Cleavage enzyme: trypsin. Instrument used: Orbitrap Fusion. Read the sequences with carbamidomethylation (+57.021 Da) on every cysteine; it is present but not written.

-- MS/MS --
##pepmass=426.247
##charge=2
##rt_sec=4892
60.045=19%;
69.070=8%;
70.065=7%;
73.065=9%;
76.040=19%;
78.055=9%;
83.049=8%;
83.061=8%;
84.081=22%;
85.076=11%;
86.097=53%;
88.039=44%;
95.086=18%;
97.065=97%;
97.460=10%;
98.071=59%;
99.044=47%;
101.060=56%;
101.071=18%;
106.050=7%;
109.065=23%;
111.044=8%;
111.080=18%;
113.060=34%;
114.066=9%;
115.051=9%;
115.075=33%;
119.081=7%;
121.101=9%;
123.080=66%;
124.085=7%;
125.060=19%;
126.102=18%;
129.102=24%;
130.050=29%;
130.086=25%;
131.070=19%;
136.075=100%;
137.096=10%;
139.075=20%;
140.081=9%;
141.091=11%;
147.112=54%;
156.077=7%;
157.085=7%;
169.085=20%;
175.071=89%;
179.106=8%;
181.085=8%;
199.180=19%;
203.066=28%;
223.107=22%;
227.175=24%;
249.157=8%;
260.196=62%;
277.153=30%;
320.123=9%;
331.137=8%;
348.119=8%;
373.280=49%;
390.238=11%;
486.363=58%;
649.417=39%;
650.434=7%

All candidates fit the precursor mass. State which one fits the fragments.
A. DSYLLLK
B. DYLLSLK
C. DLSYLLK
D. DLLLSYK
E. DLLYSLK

Answer: A
Matched ions (b and y): 5 for A, 2 for B, 3 for C, 1 for D and 2 for E.

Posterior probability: 99%
Annotation:
| m/z | ion |
|---|---|
| 60.05 | imm. S |
| 84.08 | imm. K-NH3 |
| 86.10 | imm. L/I |
| 88.04 | a1 |
| 129.10 | y1-H2O |
| 130.09 | y1-NH3 |
| 136.08 | imm. Y |
| 147.11 | y1 |
| 175.07 | a2 |
| 203.07 | b2 |
| 260.20 | y2 |
| 348.12 | b3-H2O |
| 373.28 | y3 |
| 390.24 | int. YLL |
| 486.36 | y4 |